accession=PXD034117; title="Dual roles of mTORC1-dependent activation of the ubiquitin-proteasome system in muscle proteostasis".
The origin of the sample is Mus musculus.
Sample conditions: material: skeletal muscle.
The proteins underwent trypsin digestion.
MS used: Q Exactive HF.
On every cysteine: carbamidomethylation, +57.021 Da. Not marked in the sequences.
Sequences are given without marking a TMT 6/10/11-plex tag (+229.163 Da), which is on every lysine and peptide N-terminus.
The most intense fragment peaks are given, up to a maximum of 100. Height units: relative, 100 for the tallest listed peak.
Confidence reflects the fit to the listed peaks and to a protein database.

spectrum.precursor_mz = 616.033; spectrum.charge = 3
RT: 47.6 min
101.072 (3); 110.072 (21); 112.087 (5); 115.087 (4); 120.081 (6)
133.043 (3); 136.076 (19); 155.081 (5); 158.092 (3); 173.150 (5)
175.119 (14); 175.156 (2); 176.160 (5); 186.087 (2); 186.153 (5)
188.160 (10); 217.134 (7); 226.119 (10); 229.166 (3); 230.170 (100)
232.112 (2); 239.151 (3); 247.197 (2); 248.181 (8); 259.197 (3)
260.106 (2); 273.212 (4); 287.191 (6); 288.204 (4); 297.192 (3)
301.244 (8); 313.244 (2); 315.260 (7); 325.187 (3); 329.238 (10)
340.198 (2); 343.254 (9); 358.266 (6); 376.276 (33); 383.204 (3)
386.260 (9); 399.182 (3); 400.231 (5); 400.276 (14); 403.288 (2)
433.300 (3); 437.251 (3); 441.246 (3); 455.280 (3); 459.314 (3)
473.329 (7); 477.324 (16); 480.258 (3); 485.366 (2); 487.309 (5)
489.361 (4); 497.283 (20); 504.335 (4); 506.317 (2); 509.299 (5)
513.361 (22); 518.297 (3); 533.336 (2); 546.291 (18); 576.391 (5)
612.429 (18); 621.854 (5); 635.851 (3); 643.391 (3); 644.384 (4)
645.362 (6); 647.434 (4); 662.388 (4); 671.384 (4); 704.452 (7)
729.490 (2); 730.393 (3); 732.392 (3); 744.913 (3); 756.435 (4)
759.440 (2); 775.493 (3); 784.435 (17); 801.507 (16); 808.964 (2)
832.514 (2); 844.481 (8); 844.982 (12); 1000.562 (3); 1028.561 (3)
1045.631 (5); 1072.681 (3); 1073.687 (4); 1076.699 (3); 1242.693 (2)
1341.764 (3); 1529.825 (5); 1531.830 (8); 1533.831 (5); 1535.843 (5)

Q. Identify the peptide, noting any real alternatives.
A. {"GVCVRPFPGAVTK": "99%"}

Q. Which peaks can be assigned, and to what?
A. 230.170 (tag ion), 376.276 (y1), 546.291 (b3), 784.435 (b5-NH3), 801.507 (y6), 477.324 (y2), 226.119 (int(PGA)), 386.260 (b2), 704.452 (y5), 120.081 (imm(F)), 358.266 (a2), 645.362 (b4), 287.191 (b1), 576.391 (y3), 112.087 (imm(R-NH3)), 1045.631 (y8), 647.434 (y4), 441.246 (b6-NH3(2+)), 1028.561 (b7-NH3), 459.314 (y2-H2O), 518.297 (a3), 133.043 (imm(C(cam))), 635.851 (b10(2+)), 325.187 (int(PGAV)), 259.197 (a1)
Looks chimeric with: VALVYGQM[Oxidation]NEPPGAR/3 at m/z 616.33, with 175.119 (y1), 400.231 (y4), 400.276 (b2), 497.283 (y5), 513.361 (b3), 612.429 (b4), 775.493 (b5), 832.514 (b6)